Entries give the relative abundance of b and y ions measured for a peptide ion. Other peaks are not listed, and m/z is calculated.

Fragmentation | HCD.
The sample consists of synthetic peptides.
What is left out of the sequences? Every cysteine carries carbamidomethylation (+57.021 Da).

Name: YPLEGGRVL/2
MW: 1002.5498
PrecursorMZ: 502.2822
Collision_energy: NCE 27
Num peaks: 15
132.102 3 y(1)
231.170 1 y(2)
261.123 16 b(2)
372.224 3 y(7)^2+
374.207 5 b(3)
387.201 2 b(7)^2+
387.271 1 y(3)
420.751 100 y(8)^2+
436.735 2 b(8)^2+
444.293 2 y(4)
501.314 29 y(5)
503.250 5 b(4)
630.357 47 y(6)
743.441 54 y(7)
840.494 17 y(8)

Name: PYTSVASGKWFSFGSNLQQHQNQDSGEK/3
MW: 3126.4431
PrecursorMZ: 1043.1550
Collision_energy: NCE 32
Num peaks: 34
147.113 9 y(1)
261.123 34 b(2)
333.177 5 y(3)
362.171 24 b(3)
420.209 31 y(4)
449.203 12 b(4)
521.731 6 y(9)^2+
535.236 10 y(5)
548.271 5 b(5)
619.309 4 b(6)
663.294 5 y(6)
706.332 6 y(12)^2+
706.341 6 b(7)
777.337 17 y(7)
835.380 3 y(15)^2+
905.396 13 y(8)
908.914 5 y(16)^2+
952.430 6 y(17)^2+
1025.964 7 y(18)^2+
1042.455 23 y(9)
1043.505 100 b(19)^2+
1077.536 5 b(10)
1119.004 11 y(19)^2+
1170.513 8 y(10)
1183.051 4 y(20)^2+
1211.562 7 y(21)^2+
1224.605 5 b(11)
1255.078 11 y(22)^2+
1290.597 11 y(23)^2+
1298.572 6 y(11)
1340.131 4 y(24)^2+
1383.647 7 y(25)^2+
1411.656 5 y(12)
1434.171 9 y(26)^2+

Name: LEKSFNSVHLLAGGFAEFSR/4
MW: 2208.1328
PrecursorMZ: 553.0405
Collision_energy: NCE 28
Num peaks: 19
175.119 14 y(1)
243.134 12 b(2)
262.151 22 y(2)
305.153 6 y(5)^2+
378.687 3 y(6)^2+
409.219 84 y(3)
466.258 9 b(13)^3+
521.769 14 b(9)^2+
538.262 100 y(4)
578.311 17 b(10)^2+
609.299 62 y(5)
634.854 20 b(11)^2+
670.372 18 b(12)^2+
698.883 28 b(13)^2+
719.372 8 b(6)
727.394 96 b(14)^2+
800.928 35 b(15)^2+
836.446 12 b(16)^2+
905.473 2 b(8)

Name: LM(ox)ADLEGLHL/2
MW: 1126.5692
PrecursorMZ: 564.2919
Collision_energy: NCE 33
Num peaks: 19
132.102 2 y(1)
261.127 39 b(2)
269.161 87 y(2)
332.164 8 b(3)
382.245 7 y(3)
439.266 30 y(4)
447.191 10 b(4)
498.745 4 b(9)^2+
507.750 13 y(9)^2+
560.275 2 b(5)
568.309 19 y(5)
681.393 24 y(6)
689.317 1 b(6)
746.339 5 b(7)
796.420 37 y(7)
859.423 1 b(8)
867.457 100 y(8)
996.482 2 b(9)
1014.492 15 y(9)

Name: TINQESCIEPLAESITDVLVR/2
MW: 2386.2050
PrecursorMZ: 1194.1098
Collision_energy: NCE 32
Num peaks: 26
175.119 13 y(1)
215.139 10 b(2)
274.187 6 y(2)
329.182 7 b(3)
387.271 13 y(3)
457.241 9 b(4)
486.340 25 y(4)
586.283 13 b(5)
601.367 5 y(5)
656.877 1 y(12)^2+
673.315 3 b(6)
702.414 14 y(6)
815.499 5 y(7)
833.346 4 b(7)
902.531 19 y(8)
946.430 2 b(8)
1031.573 14 y(9)
1075.472 2 b(9)
1102.610 17 y(10)
1215.694 4 y(11)
1312.747 100 y(12)
1441.790 41 y(13)
1554.874 12 y(14)
1714.904 6 y(15)
1801.936 14 y(16)
1930.979 3 y(17)

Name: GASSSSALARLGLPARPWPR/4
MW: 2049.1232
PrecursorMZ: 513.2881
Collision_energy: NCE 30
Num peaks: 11
129.066 15 b(2)
175.119 1 y(1)
216.098 3 b(3)
440.251 1 y(7)^2+
463.946 2 y(12)^3+
501.640 2 y(13)^3+
525.319 8 y(14)^3+
554.330 19 y(15)^3+
583.341 44 y(16)^3+
612.352 40 y(17)^3+
641.362 100 y(18)^3+

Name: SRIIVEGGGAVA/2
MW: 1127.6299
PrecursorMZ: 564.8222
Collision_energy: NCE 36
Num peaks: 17
189.123 17 y(2)
244.140 2 b(2)
260.160 1 y(3)
349.713 1 b(6)^2+
357.224 2 b(3)
378.224 3 b(7)^2+
406.735 5 b(8)^2+
435.246 3 b(9)^2+
470.309 8 b(4)
470.764 1 b(10)^2+
569.377 10 b(5)
698.420 13 b(6)
755.441 3 b(7)
812.462 4 b(8)
869.484 73 b(9)
940.521 100 b(10)
1039.589 1 b(11)

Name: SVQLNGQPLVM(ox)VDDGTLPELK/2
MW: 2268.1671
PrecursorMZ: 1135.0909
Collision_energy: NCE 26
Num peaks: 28
187.108 5 b(2)
260.197 5 y(2)
315.166 31 b(3)
428.250 10 b(4)
486.292 45 y(4)
542.293 6 b(5)
599.315 7 b(6)
727.373 15 b(7)
757.445 14 y(7)
771.908 16 y(14)^2+
835.937 2 y(15)^2+
872.472 6 y(8)
921.469 2 y(17)^2+
937.510 2 b(9)
978.011 5 y(18)^2+
987.499 11 y(9)
1036.579 7 b(10)
1042.041 5 y(19)^2+
1086.568 11 y(10)
1183.614 2 b(11)
1233.603 26 y(11)
1332.672 13 y(12)
1445.756 2 y(13)
1542.808 100 y(14)
1670.867 2 y(15)
1727.888 13 y(16)
1783.890 2 b(17)
1841.931 7 y(17)

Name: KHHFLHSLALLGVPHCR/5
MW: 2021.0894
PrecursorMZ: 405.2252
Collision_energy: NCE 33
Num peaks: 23
175.119 41 y(1)
202.114 1 b(3)^2+
236.608 17 y(3)^2+
266.161 10 b(2)
285.134 100 y(4)^2+
296.493 2 b(7)^3+
334.668 3 y(5)^2+
335.150 15 y(2)
363.179 8 y(6)^2+
400.719 14 b(6)^2+
419.721 9 y(7)^2+
444.235 18 b(7)^2+
472.209 26 y(3)
476.263 1 y(8)^2+
500.777 9 b(8)^2+
536.296 20 b(9)^2+
569.261 95 y(4)
592.838 5 b(10)^2+
663.373 3 b(5)
668.330 4 y(5)
680.369 1 y(12)^2+
725.351 17 y(6)
838.435 4 y(7)

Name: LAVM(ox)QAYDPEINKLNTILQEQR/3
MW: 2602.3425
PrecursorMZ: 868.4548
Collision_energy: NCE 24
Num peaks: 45
175.119 2 y(1)
185.128 20 b(2)
284.197 16 b(3)
303.178 7 y(2)
337.185 1 y(5)^2+
431.232 21 b(4)
432.220 4 y(3)
501.272 1 y(8)^2+
557.814 1 y(9)^2+
559.291 11 b(5)
560.279 9 y(4)
621.862 4 y(10)^2+
630.328 18 b(6)
673.363 14 y(5)
678.883 10 y(11)^2+
735.425 5 y(12)^2+
745.371 1 b(13)^2+
786.447 7 y(6)
793.391 8 b(7)
799.947 1 y(13)^2+
801.913 4 b(14)^2+
848.473 100 y(14)^2+
858.935 4 b(15)^2+
887.495 9 y(7)
905.987 28 y(15)^2+
908.418 18 b(8)
966.001 2 b(17)^2+
987.518 60 y(16)^2+
1001.537 16 y(8)
1022.543 1 b(18)^2+
1023.037 46 y(17)^2+
1086.572 1 b(19)^2+
1087.066 40 y(18)^2+
1114.621 8 y(9)
1134.514 3 b(10)
1151.093 1 b(20)^2+
1160.584 23 y(19)^2+
1210.118 5 y(20)^2+
1242.716 1 y(10)
1245.636 1 y(21)^2+
1247.598 2 b(11)
1356.759 2 y(11)
1361.641 1 b(12)
1469.844 1 y(12)
1695.939 2 y(14)

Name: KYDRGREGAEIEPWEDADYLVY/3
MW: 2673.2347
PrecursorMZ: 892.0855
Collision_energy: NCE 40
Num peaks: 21
182.081 23 y(1)
281.150 14 y(2)
282.150 2 b(4)^2+
407.193 3 b(3)
453.233 1 b(7)^2+
563.294 4 b(4)
581.784 25 b(10)^2+
638.326 10 b(11)^2+
702.847 71 b(12)^2+
743.361 2 y(6)
751.373 16 b(13)^2+
776.416 3 b(6)
844.413 25 b(14)^2+
908.934 17 b(15)^2+
966.448 49 b(16)^2+
1001.966 4 b(17)^2+
1059.480 100 b(18)^2+
1141.011 8 b(19)^2+
1162.560 1 b(10)
1197.553 2 b(20)^2+
1404.687 1 b(12)

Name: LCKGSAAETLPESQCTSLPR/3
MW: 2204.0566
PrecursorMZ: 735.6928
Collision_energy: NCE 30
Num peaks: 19
175.119 14 y(1)
272.172 30 y(2)
274.122 5 b(2)
409.197 8 b(8)^2+
459.721 10 b(9)^2+
472.288 12 y(4)
573.336 11 y(5)
587.780 78 y(10)^2+
644.322 6 y(11)^2+
688.345 9 b(7)
733.366 22 y(6)
817.387 16 b(8)
861.425 12 y(7)
918.435 25 b(9)
948.457 42 y(8)
1031.519 19 b(10)
1046.494 6 y(19)^2+
1077.499 17 y(9)
1174.552 100 y(10)